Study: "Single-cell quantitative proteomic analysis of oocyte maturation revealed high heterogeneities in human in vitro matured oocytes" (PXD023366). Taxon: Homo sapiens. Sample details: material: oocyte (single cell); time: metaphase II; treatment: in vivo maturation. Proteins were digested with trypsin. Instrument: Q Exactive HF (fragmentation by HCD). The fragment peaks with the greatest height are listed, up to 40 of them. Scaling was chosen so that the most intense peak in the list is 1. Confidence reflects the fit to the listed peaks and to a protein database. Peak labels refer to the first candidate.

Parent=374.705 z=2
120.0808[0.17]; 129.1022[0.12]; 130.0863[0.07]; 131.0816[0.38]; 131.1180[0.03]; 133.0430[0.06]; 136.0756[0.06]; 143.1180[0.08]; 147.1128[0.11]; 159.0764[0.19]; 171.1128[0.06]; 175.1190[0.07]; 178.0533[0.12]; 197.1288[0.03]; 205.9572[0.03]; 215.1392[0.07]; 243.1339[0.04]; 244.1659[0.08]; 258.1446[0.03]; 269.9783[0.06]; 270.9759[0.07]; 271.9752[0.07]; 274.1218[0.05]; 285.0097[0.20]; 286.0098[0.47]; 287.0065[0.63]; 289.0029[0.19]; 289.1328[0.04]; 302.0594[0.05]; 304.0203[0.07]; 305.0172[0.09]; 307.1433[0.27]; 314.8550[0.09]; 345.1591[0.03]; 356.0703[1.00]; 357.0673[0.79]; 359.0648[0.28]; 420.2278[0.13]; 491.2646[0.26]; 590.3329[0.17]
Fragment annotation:
* 147.1128 = y1 +K
* 307.1433 = y2 +C[Carbamidomethyl]
* 420.2278 = y3 +L
* 491.2646 = y4 +A
* 590.3329 = y5 +V
* 159.0764 = b2 +SA
* 258.1446 = b3 +V
* 129.1022 = y1-H2O
* 130.0863 = y1-NH3
* 289.1328 = y2-H2O
* 131.0816 = a2
* 345.1591 = int. ALC[Carbamidomethyl]
* 133.0430 = imm C(cam)
Peptide matches:
1. SAVALC[Carbamidomethyl]K (confidence 99%)
Elemental formula: C31H57N9O10S | Theoretical neutral mass: 747.3949 Da | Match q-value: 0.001 | Order not shown by the fragments: S1-A2